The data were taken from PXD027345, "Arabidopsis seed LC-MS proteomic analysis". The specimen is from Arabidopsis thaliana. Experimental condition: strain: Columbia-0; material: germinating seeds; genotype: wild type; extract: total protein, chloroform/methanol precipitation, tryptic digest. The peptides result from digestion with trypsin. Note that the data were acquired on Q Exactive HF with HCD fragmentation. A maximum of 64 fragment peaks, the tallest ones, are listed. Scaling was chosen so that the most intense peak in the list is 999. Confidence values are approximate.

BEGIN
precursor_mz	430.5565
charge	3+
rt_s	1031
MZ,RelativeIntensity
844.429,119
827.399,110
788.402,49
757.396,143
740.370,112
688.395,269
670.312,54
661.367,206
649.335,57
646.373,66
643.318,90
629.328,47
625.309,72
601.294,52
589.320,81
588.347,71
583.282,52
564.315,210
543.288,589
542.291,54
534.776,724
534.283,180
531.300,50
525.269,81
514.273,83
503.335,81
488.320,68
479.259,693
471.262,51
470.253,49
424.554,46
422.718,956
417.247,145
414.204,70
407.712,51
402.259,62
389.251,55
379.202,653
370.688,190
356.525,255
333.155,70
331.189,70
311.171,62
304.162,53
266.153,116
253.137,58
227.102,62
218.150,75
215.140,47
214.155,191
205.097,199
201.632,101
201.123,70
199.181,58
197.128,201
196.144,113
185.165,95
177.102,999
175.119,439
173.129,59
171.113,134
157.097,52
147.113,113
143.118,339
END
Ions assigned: 173.129 (internal-IS-CO), 175.119 (y1), 177.102 (a2), 201.123 (internal-IS), 201.632 (y3++), 205.097 (b2), 227.102 (internal-PE), 266.153 (y4++), 333.155 (b3), 370.688 (y6-NH3++), 379.202 (y6++), 402.259 (y3), 414.204 (y7-NH3++), 422.718 (y7++), 424.554 (precursor-H2O+++), 470.253 (y8-H2O++), 479.259 (y8++), 514.273 (y4-NH3), 531.300 (y4), 534.283 (y9-H2O++), 534.776 (y9-NH3++), 543.288 (y9++), 583.282 (internal-PEEAR), 643.318 (y5-NH3), 740.370 (y6-NH3), 757.396 (y6), 827.399 (y7-NH3), 844.429 (y7)
Peptide: GFQISPEEARR
ID confidence: firm
Mods: none
Formula: C55H88N18O18
Monoisotopic mass: 1288.6524 Da
Mass error: -3.7 ppm
Share of listed intensity explained: 65%
Bonds covered: 7 of 10
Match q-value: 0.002
Cleavage: one end was not made by the enzyme
Stretches of unproven order: G1-F2, P6-E7, A9-R10